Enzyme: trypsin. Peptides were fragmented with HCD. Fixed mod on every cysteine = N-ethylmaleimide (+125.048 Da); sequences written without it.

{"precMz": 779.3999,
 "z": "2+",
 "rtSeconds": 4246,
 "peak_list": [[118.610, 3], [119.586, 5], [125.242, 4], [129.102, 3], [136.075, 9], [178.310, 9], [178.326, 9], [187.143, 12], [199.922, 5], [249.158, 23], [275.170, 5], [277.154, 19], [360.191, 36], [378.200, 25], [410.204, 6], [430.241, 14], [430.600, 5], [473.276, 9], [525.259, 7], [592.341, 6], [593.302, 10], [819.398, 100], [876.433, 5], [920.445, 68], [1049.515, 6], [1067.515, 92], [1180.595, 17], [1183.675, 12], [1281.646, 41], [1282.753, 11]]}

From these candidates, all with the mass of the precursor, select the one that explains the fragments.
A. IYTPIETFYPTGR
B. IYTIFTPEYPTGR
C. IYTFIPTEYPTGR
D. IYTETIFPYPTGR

B, that is, IYTIFTPEYPTGR. b and y ion matches: 6 for A, 10 for B, 7 for C and 6 for D.

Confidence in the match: 0.99
Marked peaks:
m/z 430.241: y4
m/z 593.302: y5
m/z 819.398: y7
m/z 410.204: y7++
m/z 920.445: y8
m/z 1067.515: y9
m/z 1180.595: y10
m/z 1281.646: y11
m/z 277.154: b2
m/z 378.200: b3
m/z 525.259: y9-H2O++
m/z 360.191: b3-H2O
m/z 473.276: b4-H2O
m/z 249.158: a2
m/z 136.075: immonium Y